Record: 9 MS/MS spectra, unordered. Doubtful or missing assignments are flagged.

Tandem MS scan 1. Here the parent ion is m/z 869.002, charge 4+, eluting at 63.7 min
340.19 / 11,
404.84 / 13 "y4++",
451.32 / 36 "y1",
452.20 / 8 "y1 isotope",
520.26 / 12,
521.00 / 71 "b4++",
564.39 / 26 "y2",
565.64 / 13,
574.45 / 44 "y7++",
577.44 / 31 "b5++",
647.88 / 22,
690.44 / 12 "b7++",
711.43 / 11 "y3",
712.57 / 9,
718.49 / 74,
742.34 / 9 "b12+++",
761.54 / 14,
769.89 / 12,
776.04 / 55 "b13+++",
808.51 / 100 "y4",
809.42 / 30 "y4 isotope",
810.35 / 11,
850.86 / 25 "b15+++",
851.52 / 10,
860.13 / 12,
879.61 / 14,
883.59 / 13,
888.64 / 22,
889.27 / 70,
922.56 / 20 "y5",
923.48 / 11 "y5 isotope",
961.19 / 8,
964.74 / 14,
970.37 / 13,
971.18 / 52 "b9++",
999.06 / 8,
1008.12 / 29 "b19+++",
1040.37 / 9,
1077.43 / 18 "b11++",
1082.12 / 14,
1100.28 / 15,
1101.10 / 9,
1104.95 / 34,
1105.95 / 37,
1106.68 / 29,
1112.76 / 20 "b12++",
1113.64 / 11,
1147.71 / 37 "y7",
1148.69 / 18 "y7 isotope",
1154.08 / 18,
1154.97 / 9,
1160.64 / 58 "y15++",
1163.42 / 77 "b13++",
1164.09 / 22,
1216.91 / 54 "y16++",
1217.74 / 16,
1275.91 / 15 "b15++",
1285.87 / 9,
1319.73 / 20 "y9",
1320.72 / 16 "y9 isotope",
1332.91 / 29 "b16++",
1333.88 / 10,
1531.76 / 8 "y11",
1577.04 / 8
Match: [+304.2071]-SK[+304.2071]TDLPEEK[+304.2071]PDATPQNPFLK[+304.2071] at M+1 (confident)

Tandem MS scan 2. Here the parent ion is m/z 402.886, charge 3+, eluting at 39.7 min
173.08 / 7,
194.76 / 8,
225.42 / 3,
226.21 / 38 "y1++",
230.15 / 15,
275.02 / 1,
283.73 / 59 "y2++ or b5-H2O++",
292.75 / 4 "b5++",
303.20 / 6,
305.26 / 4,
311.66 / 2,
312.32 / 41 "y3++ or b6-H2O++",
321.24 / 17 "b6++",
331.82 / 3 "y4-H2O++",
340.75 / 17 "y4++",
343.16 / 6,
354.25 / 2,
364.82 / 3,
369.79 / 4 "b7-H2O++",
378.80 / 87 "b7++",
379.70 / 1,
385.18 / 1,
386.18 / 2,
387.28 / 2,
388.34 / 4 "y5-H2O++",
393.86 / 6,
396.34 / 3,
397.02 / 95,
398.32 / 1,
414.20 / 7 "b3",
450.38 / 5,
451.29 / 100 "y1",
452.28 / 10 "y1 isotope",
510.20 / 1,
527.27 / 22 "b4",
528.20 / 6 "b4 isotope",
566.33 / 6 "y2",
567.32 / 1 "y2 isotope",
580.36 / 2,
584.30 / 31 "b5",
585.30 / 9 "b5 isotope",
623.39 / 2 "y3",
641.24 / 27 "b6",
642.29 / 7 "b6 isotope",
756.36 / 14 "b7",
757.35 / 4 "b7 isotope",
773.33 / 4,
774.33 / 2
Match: HFELGGDK[+304.2071] (confident)

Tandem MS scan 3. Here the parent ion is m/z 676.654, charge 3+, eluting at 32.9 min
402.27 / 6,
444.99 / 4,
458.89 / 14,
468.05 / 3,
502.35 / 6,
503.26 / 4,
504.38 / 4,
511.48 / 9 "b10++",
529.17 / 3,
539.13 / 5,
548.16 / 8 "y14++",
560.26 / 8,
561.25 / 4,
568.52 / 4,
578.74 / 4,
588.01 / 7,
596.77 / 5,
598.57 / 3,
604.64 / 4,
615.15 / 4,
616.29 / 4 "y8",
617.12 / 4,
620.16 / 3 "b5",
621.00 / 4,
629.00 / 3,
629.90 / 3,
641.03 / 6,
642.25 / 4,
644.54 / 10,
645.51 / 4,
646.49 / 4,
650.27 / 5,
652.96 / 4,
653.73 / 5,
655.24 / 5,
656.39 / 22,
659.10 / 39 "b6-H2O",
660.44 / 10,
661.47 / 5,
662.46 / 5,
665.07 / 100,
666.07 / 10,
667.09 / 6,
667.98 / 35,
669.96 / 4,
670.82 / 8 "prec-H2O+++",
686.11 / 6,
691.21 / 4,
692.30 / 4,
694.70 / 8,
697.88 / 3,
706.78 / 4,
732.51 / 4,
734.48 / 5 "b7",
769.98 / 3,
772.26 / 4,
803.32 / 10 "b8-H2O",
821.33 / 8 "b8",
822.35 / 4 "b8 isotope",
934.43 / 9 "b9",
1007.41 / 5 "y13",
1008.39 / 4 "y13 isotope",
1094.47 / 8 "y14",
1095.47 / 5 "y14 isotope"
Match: [+304.2071]-GGSGGGGSISGGGYGS[-18.0106]GGGSGGR (doubtful); or [+304.2071]-GGSGGGGSISGGGYGSGGGS[-18.0106]GGR (doubtful)
Too few site-determining ions to place the modification firmly.

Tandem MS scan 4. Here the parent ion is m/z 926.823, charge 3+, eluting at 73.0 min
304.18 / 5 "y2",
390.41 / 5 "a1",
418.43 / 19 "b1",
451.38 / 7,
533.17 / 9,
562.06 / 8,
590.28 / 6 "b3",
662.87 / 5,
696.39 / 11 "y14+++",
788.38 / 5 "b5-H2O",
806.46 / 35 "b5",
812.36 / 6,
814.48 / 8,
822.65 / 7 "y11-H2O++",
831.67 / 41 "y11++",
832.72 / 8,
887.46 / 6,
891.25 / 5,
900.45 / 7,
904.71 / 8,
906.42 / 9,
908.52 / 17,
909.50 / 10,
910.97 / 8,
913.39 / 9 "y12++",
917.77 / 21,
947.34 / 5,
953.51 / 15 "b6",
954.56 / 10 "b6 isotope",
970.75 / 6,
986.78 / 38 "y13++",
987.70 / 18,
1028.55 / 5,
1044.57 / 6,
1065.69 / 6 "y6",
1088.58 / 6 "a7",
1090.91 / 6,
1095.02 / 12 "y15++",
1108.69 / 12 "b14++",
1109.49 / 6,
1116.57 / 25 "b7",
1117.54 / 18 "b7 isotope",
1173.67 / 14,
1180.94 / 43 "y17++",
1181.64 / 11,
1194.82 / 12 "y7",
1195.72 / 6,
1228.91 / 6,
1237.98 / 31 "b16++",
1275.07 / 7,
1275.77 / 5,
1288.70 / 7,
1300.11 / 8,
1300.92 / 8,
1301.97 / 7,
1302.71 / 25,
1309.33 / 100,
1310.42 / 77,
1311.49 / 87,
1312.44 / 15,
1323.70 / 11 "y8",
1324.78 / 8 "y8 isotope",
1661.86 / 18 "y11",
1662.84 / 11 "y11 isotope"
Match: [+304.2071]-ITATDFYPLQEEAK[+304.2071]EEER at M+1 (leaning); or [+304.2071]-ITATDFYPLQ[+0.9840]EEAK[+304.2071]EEER (doubtful)
A deamidated peptide is hard to tell from a heavier isotope of the unmodified one.

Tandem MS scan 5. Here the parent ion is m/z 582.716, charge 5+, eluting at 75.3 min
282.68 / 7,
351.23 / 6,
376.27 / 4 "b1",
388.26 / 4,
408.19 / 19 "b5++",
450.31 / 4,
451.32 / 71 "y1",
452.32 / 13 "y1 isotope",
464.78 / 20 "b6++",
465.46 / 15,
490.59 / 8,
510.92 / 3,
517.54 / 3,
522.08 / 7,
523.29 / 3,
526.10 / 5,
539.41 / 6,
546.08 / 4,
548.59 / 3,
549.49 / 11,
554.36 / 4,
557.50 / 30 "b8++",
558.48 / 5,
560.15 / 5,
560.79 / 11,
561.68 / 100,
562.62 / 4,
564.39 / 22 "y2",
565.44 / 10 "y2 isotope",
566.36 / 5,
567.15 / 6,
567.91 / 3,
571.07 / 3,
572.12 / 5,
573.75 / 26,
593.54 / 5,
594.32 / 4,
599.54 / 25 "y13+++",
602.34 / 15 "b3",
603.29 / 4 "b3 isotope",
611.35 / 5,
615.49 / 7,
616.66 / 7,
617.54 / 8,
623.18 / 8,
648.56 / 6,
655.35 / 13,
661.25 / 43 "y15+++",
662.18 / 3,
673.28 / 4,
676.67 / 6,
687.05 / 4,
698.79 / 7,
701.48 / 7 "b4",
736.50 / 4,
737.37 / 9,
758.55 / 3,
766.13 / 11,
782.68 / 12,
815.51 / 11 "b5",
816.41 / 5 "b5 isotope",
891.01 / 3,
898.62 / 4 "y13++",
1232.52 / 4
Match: [+304.2071]-APEVNLNAPDVDVHGPDWNLK[+304.2071] at M+1 (confident)

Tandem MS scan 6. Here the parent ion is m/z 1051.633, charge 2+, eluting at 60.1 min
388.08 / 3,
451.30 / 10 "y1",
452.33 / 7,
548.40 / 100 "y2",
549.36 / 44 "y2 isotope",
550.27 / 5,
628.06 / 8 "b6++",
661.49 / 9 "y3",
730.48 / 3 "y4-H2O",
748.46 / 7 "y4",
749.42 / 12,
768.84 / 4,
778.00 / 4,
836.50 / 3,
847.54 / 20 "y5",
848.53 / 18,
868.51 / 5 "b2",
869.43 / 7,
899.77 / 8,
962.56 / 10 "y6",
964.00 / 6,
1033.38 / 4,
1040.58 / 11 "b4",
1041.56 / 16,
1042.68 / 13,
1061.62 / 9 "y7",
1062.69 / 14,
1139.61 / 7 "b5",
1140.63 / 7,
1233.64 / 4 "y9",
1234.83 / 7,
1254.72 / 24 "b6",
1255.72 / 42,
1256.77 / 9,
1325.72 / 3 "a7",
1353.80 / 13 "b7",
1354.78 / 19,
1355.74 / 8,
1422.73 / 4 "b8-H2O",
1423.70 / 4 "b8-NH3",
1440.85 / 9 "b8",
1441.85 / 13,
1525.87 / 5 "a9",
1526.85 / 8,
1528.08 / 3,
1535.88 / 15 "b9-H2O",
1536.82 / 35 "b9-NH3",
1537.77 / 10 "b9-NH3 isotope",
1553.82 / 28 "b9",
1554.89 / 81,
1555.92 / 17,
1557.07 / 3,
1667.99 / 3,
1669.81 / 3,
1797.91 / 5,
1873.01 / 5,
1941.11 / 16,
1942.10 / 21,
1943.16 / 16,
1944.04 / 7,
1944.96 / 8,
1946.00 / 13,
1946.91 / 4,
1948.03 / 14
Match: [+304.2071]-MK[+304.2071]GDVDVSLPK[+304.2071] at M+1 (confident)

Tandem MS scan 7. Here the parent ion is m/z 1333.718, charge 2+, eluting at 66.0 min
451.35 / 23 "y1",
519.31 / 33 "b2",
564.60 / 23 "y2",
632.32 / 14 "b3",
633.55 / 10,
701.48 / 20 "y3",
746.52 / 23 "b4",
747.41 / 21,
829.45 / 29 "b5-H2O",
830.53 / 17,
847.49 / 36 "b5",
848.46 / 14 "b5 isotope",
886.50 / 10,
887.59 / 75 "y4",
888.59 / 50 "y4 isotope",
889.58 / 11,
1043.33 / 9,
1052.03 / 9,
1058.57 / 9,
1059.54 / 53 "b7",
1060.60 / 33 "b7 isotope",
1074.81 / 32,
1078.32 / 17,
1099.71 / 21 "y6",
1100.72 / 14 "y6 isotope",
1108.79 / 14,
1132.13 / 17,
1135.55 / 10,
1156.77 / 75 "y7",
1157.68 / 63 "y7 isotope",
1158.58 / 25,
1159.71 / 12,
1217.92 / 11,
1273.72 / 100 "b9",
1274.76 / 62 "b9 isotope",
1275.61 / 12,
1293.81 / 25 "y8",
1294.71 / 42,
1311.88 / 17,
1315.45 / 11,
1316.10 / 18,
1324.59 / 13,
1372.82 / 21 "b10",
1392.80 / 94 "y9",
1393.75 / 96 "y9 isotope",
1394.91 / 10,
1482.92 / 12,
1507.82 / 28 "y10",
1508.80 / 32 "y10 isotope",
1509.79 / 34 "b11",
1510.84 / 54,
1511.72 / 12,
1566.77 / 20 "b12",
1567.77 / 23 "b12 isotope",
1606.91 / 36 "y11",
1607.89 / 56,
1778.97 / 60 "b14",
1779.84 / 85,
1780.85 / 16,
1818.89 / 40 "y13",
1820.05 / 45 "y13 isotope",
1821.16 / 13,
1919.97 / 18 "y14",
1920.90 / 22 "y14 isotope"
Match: [+304.2071]-VDINTPDVDVHGPDWHLK[+304.2071] at M+1 (confident)

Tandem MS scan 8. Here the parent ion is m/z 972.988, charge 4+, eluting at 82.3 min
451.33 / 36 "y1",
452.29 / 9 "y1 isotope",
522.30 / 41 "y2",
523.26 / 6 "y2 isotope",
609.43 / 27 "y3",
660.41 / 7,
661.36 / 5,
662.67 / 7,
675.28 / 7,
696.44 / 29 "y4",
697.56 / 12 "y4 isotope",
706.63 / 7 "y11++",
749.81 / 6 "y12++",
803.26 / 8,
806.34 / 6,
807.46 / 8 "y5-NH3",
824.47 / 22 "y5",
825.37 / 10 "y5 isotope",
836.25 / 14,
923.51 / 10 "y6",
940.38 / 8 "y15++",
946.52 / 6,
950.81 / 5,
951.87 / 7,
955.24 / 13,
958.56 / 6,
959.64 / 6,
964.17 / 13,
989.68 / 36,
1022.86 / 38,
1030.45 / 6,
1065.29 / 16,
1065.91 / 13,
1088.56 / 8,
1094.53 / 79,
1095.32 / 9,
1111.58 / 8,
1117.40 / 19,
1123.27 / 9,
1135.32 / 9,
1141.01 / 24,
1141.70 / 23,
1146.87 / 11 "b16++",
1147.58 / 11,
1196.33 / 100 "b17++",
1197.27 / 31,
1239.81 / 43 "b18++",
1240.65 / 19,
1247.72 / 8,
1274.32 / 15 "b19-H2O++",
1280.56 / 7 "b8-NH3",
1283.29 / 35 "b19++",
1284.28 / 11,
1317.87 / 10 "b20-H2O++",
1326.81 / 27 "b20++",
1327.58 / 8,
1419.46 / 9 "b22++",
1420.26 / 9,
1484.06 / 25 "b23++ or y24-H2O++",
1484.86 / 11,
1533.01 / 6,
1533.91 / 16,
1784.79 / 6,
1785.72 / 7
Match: [+304.2071]-DIENQYETQITQIEH[+15.9949]EVSSSGQEVQSSAK[+304.2071] (tentative)

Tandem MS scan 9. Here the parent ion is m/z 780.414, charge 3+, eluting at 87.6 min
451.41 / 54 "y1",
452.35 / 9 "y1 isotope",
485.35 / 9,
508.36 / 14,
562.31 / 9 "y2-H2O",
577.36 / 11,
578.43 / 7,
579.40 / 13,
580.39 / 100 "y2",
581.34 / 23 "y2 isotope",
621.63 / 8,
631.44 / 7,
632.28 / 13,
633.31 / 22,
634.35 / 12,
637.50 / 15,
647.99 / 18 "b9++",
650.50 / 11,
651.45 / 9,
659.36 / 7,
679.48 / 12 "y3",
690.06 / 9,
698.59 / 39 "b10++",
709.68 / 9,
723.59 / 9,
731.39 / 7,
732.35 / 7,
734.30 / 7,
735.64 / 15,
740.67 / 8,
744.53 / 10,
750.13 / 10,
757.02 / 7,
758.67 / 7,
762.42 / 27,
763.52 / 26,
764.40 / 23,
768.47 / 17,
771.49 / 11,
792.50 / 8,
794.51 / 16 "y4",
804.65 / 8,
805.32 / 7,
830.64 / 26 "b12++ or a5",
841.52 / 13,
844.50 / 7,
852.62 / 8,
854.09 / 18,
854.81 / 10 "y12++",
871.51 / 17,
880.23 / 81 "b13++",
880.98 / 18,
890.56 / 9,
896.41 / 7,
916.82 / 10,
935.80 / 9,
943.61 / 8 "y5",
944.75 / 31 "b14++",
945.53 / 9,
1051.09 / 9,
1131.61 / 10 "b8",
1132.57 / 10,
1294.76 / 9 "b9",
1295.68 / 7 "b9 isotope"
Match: [+304.2071]-VILLDGSEYTC[+45.9877]DVEK[+304.2071] at M+1 (confident)

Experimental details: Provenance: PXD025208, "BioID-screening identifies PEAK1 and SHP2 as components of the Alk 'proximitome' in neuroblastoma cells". This one is from Homo sapiens. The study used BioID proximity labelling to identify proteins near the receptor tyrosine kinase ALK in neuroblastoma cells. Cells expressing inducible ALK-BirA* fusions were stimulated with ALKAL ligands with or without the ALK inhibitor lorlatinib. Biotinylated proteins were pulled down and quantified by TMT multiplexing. Streptavidin pull-down of biotinylated proteins, on-bead LysC/trypsin digestion, TMTpro 16-plex labelling, high-pH reversed-phase fractionation into 5 fractions; nanoLC C18 on Orbitrap Fusion Lumos, SPS-MS3 reporter quantitation. The sample: strain: neuroblastoma cell line expressing inducible ALK-BirA*; material: cells; extract: streptavidin pull-down of biotinylated proteins. Digestion enzyme: trypsin. Which instrument and fragmentation? Orbitrap Fusion Lumos and CID. MS2 resolution: low (0.5 m/z tolerance).